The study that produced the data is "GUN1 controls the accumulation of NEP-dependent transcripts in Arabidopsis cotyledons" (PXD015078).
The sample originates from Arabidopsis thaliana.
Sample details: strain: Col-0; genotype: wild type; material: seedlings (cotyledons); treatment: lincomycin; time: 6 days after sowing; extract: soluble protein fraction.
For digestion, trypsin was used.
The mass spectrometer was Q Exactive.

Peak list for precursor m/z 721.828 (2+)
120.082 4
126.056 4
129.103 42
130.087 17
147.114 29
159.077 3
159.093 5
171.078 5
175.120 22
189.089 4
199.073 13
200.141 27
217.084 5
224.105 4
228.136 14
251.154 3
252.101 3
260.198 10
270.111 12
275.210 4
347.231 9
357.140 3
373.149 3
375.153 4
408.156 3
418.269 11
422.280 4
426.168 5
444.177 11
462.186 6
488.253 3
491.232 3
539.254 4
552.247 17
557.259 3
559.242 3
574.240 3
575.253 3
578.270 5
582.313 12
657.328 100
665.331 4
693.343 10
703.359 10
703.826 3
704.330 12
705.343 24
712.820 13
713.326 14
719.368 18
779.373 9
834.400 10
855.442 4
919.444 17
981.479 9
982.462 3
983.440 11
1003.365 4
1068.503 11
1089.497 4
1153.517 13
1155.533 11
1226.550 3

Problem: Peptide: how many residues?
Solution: Number of residues: 12.

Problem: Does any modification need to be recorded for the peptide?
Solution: Yes. On the peptide: carbamidomethylation on C9.

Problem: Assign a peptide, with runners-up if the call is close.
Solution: ESASSFDHC(cam)FKK (0.99)

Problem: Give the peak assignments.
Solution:
m/z 120.082: F immonium
m/z 129.103: y1-H2O
m/z 130.087: y1-NH3
m/z 147.114: y1
m/z 189.089: a2
m/z 199.073: b2-H2O
m/z 217.084: b2
m/z 270.111: b3-H2O
m/z 275.210: y2
m/z 357.140: b4-H2O
m/z 375.153: b4
m/z 422.280: y3
m/z 444.177: b5-H2O
m/z 462.186: b5
m/z 491.232: y7^2
m/z 578.270: y9^2
m/z 582.313: y4
m/z 712.820: precursor-H2O^2
m/z 713.326: precursor-H2O^2 iso1
m/z 719.368: y5
m/z 834.400: y6
m/z 981.479: y7
m/z 1003.365: b9-H2O
m/z 1068.503: y8
m/z 1155.533: y9

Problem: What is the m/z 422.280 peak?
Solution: mz=422.280; ion=y3; description=the last 3 residues (FKK), charge 1+